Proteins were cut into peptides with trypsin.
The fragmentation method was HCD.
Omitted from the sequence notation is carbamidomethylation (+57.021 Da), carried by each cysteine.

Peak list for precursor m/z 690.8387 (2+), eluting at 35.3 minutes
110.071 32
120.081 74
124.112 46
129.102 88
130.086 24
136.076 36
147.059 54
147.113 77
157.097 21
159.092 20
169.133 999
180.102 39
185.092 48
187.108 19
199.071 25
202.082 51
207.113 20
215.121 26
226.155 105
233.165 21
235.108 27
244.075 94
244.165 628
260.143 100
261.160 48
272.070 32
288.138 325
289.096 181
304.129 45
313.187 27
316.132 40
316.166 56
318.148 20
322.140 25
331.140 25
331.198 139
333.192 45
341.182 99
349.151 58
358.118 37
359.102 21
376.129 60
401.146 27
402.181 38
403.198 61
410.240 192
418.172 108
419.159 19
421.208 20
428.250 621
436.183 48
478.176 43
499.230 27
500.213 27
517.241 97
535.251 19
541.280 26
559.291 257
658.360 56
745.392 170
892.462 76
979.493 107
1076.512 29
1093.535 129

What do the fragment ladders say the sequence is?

The precursor ion (m/z 690.8387, charge 2+) has a neutral mass of 1379.663 Da.

The y series is read from the C-terminus and starts from water plus a proton (19.018):
y1 147.113: +128.095 = K
y2 244.165: +97.052 = P
y3 331.198: +87.033 = S
y4 428.250: +97.052 = P
y5 559.291: +131.041 = M
y6 658.360: +99.069 = V
y7 745.392: +87.032 = S
y8 892.462: +147.070 = F
y9 979.493: +87.031 = S
y10 1093.535: +114.042 = N
Final y -> MH+: 287.14 = a gap that may be M + R, or T + W (this step gives no order)

The b ladder begins at 1.007 (a proton) and is read from the N-terminus:
b? 157.097: +156.090 = a gap that may be R, or G + V (this step gives no order)
b? 288.138: +131.041 = M
b? 402.181: +114.043 = N

That gives [gap 156.090]MNSFSVMPSPK; these steps do not settle the rest.

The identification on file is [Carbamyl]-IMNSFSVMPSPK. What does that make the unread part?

- [Carbamyl]-I: calculated 156.090, observed 156.090
The whole peptide comes to 1379.658 Da, against 1379.663 measured.

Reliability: high, 99%
Fragment assignments: y1 (147.113), y2 (244.165), y3 (331.198), y4 (428.250), y5 (559.291), y6 (658.360), y7 (745.392), y8 (892.462), y9 (979.493), y10 (1093.535), b1 (157.097), b2 (288.138), b3 (402.181), y1-NH3 (130.086), y2-H2O (226.155), y3-H2O (313.187), y4-H2O (410.240), y5-H2O (541.280), y10-NH3 (1076.512), a1 (129.102), a2 (260.143), internal PS (185.092), internal SV (187.108), internal NS (202.082), internal SF-CO (207.113), internal SF (235.108), internal SFS-H2O (304.129), internal MPS (316.132), internal SVM (318.148), internal SFS (322.140), internal NSF-H2O (331.140), internal NSF (349.151), internal SFSV (421.208), internal NSFS (436.183), imm. F (120.081)